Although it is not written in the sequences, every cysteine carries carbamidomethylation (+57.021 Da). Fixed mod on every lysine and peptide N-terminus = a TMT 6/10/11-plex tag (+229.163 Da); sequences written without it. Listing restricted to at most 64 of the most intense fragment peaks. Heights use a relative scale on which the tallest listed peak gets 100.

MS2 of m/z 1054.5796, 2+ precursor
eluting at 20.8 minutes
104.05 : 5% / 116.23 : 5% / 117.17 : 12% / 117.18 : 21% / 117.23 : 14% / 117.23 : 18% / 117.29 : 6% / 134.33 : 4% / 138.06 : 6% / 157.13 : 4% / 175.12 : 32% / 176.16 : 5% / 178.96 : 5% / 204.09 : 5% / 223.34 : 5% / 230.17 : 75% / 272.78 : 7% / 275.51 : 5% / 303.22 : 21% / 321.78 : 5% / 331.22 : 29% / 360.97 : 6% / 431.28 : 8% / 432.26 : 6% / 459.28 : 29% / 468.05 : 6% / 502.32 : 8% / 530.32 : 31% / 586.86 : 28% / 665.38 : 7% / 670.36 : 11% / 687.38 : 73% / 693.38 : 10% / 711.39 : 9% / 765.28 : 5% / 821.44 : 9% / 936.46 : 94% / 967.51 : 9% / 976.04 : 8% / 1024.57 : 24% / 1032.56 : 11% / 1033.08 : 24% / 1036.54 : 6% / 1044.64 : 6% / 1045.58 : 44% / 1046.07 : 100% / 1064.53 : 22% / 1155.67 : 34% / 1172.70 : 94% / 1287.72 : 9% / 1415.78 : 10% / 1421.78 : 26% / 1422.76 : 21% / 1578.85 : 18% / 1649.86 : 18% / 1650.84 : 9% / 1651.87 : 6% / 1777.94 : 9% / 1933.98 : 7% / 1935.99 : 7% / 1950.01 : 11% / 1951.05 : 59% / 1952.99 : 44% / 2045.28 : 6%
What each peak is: 175.12: y1 | 432.26: y4 | 687.38: y7 | 1044.64: y8 | 1172.70: y9 | 586.86: y9²⁺ | 1287.72: y10 | 1415.78: y11 | 1578.85: y12 | 1649.86: y13 | 1777.94: y14 | 331.22: b1 | 459.28: b2 | 530.32: b3 | 693.38: b4 | 821.44: b5 | 936.46: b6 | 1064.53: b7 | 1421.78: b8 | 711.39: b8²⁺ | 967.51: b14²⁺ | 670.36: y7-NH3 | 1155.67: y9-NH3 | 303.22: a1 | 431.28: a2 | 502.32: a3 | 665.38: a4 | 1045.58: precursor-H2O²⁺ | 1046.07: precursor-NH3²⁺ | 230.17: intact tag
Top candidate: TQAYQDQKPGTSGLR, probability 99%
Theoretical neutral mass: 2107.1428 Da
Error: +0.9 ppm
Matched intensity: 69%
Cleavages seen: 10 of 14
Neutral mass: 2107.145 Da
Residues the ladder does not order: P9-T11, S12-L14

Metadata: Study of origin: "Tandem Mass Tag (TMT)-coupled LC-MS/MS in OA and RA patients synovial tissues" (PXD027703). Species sampled: Homo sapiens. The enzyme used for digestion was trypsin. MS instrument: Q Exactive | fragmentation: HCD.